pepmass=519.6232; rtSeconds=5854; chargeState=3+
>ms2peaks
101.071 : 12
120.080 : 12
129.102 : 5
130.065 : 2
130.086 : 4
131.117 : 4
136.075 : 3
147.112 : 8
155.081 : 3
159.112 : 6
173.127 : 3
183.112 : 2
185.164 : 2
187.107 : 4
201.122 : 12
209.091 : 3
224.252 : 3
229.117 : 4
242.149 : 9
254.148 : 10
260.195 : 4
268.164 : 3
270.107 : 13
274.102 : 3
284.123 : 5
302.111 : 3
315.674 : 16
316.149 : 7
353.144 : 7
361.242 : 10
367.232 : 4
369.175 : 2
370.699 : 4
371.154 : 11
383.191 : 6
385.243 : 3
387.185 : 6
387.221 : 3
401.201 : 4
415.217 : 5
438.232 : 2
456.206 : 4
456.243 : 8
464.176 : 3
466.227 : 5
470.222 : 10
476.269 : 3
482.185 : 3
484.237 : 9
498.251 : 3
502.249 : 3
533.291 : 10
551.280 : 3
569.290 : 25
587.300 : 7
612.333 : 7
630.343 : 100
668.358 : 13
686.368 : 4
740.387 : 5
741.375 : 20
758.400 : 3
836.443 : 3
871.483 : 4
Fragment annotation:
630.34  y6
569.29  b6-18
741.38  y7-17
315.67  y6^2
668.36  b7-18
270.11  int(PGD)
201.12  int(TV)
101.07  immonium Q
371.15  int(PGDT)
533.29  y5
361.24  y3
484.24  int(PGDTL)
242.15  int(LQ)
147.11  y1
612.33  y6-18
316.15  int(SDI)
587.30  b6
387.19  int(SDIA)
159.11  a2
740.39  y7-18
415.22  b4
129.10  y1-18
284.12  b3-18
130.09  y1-17
187.11  b2
401.20  int(DIAT)
370.70  y7-18^2
686.37  b7
229.12  int(DI)
260.20  y2
871.48  y8
155.08  int(PG)
387.22  a4
476.27  y4
758.40  y7
385.24  int(IATV)
173.13  int(TV-28)
274.10  int(GDT)
183.11  int(TV-18)
ID: VSDIATVLQPGDTLK (confident, 99%)
Formula: C68H117N17O24
Calculated mass: 1555.8457 Da
Explained intensity: 77%
Cleavages seen: 11 of 14
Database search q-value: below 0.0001

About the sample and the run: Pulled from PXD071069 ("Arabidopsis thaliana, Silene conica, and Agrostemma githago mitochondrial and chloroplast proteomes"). The sample: organism: Arabidopsis thaliana; strain: Col-0; material: purified chloroplasts from rosette leaves; time: about 9 weeks after sowing; medium: potting mix, short day (10 h light); extract: PreOmics iST lysis, S-trap tryptic digest. The protease here was trypsin. Tandem mass spectra were obtained on Q Exactive HF by means of HCD fragmentation.